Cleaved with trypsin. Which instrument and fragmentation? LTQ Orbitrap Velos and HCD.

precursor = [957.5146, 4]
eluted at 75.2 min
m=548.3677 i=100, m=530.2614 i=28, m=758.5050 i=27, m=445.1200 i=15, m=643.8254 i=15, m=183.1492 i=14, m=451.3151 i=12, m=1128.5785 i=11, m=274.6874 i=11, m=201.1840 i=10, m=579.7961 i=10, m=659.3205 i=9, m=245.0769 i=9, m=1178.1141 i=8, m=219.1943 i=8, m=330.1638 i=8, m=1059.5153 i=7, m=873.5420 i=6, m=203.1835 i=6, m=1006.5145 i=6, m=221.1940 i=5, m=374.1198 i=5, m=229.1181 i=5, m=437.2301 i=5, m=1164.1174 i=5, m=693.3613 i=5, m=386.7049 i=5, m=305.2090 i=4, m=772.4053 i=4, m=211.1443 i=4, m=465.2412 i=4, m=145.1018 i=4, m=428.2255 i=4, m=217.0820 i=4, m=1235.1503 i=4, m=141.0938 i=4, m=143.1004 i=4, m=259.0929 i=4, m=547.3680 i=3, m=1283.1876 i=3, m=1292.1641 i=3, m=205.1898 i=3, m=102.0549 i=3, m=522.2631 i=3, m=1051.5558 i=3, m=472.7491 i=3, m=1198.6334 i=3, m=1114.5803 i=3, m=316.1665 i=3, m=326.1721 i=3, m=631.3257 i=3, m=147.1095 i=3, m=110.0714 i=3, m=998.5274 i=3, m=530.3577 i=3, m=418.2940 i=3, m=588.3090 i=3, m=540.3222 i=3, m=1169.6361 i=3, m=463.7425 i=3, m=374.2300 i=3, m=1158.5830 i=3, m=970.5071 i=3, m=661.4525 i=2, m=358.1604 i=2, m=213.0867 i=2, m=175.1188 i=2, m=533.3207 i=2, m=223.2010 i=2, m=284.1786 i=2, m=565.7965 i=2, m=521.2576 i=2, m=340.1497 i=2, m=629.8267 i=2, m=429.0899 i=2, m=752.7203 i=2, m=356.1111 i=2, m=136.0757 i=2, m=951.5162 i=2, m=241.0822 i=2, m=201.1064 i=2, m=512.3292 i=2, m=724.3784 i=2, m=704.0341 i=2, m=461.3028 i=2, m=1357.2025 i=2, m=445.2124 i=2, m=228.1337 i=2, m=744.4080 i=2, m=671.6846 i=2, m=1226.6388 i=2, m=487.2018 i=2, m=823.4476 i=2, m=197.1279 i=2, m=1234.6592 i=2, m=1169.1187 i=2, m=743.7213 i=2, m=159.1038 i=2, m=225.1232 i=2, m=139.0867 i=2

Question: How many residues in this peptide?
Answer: A total of 28 residues.

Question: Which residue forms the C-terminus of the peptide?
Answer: Lysine (K).

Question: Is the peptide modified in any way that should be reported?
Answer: Yes, specifically an iTRAQ 8-plex tag on the N-terminus, carbamidomethylation on C1 and an iTRAQ 8-plex tag on K28.

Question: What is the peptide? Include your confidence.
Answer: (itraq8)-C(cam)GHLTADVQVFPRPEPFVIDEEIDPIPK(itraq8)
Estimated probability: 0.99

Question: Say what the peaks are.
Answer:
451.3151  y1
548.3677  y2
274.6874  y2++
661.4525  y3
758.5050  y4
465.2412  b1
522.2631  b2
659.3205  b3
330.1638  b3++
772.4053  b4
386.7049  b4++
437.2301  b5++
472.7491  b6++
1059.5153  b7
530.2614  b7++
1158.5830  b8
579.7961  b8++
643.8254  b9++
693.3613  b10++
1006.5145  b15++
1128.5785  b17++
752.7203  b17+++
1178.1141  b18++
1234.6592  b19++
1292.1641  b20++
530.3577  y2-H2O
428.2255  b5-H2O++
463.7425  b6-H2O++
521.2576  b7-H2O++
631.3257  a3
744.4080  a4
183.1492  int. PI-CO
211.1443  int. PI
213.0867  int. DP
217.0820  int. DE-CO
228.1337  int. VQ
229.1181  int. ID
241.0822  int. EE-H2O
245.0769  int. DE
259.0929  int. EE
326.1721  int. IDP
340.1497  int. IDE-H2O
356.1111  int. DEE-H2O
358.1604  int. IDE
374.1198  int. DEE
487.2018  int. IDEE
724.3784  int. PRPEPF
102.0549  imm E
110.0714  imm H
305.2090  tag ion
1235.1503  b19++ 13C

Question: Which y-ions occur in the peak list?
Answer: y1, y2, y3 and y4.